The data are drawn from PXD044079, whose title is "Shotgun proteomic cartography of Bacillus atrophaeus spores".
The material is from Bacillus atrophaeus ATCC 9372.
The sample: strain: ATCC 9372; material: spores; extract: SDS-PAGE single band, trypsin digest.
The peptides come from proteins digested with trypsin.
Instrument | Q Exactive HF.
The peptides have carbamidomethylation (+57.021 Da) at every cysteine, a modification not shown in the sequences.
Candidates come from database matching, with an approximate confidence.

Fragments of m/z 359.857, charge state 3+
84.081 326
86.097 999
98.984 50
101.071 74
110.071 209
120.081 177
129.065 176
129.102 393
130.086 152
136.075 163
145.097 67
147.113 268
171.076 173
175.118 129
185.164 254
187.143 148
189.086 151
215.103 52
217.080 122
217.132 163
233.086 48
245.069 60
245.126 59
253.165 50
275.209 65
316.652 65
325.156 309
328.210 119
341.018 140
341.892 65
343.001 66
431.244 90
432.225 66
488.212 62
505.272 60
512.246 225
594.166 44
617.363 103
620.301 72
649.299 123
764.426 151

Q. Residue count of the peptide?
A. Its length is 9 residues.

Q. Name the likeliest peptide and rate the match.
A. TDPFENVKK
Confidence: 99%
Lower-ranked matches: nothing close

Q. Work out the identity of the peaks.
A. immonium K-NH3 at 84.08, immonium F at 120.08, y1-H2O at 129.10, y1-NH3 at 130.09, y1 at 147.11, a2 at 189.09, b2 at 217.08, y2 at 275.21, y7^2 at 431.24, int. PFEN at 488.21, y5 at 617.36, y6 at 764.43